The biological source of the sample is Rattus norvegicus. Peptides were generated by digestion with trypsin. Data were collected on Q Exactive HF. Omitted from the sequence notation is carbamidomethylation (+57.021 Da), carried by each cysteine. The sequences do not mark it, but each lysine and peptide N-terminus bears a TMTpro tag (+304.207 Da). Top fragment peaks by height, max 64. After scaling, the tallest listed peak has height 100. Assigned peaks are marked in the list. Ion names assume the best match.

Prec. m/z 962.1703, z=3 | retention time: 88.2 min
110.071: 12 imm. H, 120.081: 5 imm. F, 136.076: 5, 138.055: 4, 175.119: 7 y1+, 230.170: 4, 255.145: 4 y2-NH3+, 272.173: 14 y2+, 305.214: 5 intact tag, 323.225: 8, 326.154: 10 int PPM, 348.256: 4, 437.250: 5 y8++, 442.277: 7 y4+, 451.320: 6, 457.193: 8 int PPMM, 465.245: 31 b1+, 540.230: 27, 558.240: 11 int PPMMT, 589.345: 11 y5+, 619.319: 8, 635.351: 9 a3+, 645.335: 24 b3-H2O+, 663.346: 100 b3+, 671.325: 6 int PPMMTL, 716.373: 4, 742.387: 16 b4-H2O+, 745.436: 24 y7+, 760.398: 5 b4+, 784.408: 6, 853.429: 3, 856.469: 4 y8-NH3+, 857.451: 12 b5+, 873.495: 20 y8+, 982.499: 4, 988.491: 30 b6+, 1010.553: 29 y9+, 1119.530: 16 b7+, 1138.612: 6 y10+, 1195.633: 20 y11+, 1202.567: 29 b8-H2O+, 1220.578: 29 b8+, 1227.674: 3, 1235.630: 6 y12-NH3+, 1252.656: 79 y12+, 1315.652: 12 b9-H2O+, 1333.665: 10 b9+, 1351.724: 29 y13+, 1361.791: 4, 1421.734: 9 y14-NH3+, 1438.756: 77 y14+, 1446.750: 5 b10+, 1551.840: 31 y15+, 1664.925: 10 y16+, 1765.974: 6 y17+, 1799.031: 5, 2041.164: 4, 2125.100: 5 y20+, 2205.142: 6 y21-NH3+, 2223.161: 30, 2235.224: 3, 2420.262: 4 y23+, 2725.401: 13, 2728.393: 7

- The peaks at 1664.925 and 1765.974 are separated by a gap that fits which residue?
  Gap: 101.049 | Match: threonine (T) | Residue mass: 101.048

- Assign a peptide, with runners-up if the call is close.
  CPTPPMMTLISVGGQHQGVFGLPR
How sure: 99%

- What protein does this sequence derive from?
  Palmitoyl-protein thioesterase 1 (Ppt1, P45479), residues 128 to 151.

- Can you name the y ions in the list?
  y1, y2, y4, y5, y7, y8, y9, y10, y11, y12, y13, y14, y15, y16, y17, y20 and y23.